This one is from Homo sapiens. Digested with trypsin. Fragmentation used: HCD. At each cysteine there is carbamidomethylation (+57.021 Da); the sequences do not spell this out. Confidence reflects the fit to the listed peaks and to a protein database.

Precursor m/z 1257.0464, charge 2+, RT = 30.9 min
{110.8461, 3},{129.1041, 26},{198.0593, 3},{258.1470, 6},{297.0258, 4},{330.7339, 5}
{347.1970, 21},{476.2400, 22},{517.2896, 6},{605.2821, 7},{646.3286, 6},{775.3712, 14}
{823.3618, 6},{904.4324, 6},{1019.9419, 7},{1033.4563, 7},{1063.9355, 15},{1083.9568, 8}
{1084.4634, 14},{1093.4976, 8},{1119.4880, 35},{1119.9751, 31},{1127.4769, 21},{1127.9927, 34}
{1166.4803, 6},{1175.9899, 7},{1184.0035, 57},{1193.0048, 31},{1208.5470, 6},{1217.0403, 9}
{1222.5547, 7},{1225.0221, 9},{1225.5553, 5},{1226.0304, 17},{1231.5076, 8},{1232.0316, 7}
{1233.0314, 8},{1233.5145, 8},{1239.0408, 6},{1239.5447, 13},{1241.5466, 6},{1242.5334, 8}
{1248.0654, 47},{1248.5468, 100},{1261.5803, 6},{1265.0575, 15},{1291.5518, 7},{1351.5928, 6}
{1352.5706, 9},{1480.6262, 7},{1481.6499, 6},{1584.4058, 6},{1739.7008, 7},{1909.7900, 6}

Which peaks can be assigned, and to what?
m/z 1248.5468: precursor-NH3++
m/z 1184.0035: b19++
m/z 1248.0654: precursor-H2O++
m/z 1119.4880: b18++
m/z 129.1041: y1-H2O
m/z 476.2400: y4
m/z 347.1970: y3
m/z 1127.4769: y18++
m/z 775.3712: b6
m/z 1084.4634: b17++ M+1
m/z 1093.4976: y9
m/z 1083.9568: b17++
m/z 1291.5518: b10
m/z 605.2821: y5
m/z 1033.4563: b8
m/z 1480.6262: y12
m/z 1222.5547: y10
m/z 1351.5928: y11
m/z 517.2896: b4
m/z 904.4324: b7
m/z 258.1470: y2-H2O
m/z 646.3286: b5
m/z 823.3618: y7

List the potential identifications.
MKKEEEEEEEENRMSEEAEK (prob. 98%)

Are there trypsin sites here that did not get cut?
Yes; the enzyme missed 3, after K2, K3 and R13.

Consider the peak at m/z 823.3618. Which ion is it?
The peak at m/z 823.3618 belongs to y7, i.e. the last 7 residues (MSEEAEK), charge 1+.

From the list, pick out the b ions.
b4, b5, b6, b7, b8, b10, b17, b18 and b19.

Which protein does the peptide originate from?
Protein FAM177A1 (FAM177A1, Q8N128), residues 142 to 161.